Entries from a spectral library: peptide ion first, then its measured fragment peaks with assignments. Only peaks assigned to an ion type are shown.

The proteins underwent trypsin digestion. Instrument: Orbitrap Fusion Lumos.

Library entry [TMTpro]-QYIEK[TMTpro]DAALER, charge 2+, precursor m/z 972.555
175.119 20 y1+
433.274 31 b1+
559.318 100 y5+
964.042 43 p-NH3++
1106.644 16 y7+
1235.694 15 y8+
1385.798 18 b6+
1511.842 25 y10+
Chance of being right: 99%

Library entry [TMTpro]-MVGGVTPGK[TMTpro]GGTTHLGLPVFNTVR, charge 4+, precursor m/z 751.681
110.071 20 immonium H
175.119 9 y1+
251.150 2 HL internal
305.214 6 cleaved tag
308.171 3 HLG internal
408.262 3 a1+
416.736 6 y7++
436.254 11 b1+
489.277 3 y4+
535.323 9 b2+
592.348 4 b3+
630.356 31 b14+++
649.365 27 b4+
668.384 18 y12-H2O++
687.058 43 b16+++
719.080 14 y18+++
724.754 17 b17+++
748.435 28 b5+
825.977 11 b12++
832.465 100 y7+
849.481 26 b6+
867.495 14 b13-H2O++
876.500 27 b13++
945.545 12 y8+
1002.571 65 y9+
1029.590 3 y17++
1030.084 6 b16++
1069.613 4 y18-NH3++
1078.115 16 y18++
1115.655 26 y10+
1128.644 3 y19++
1252.712 5 y11+
1568.854 3 y15+
Chance of being right: 99%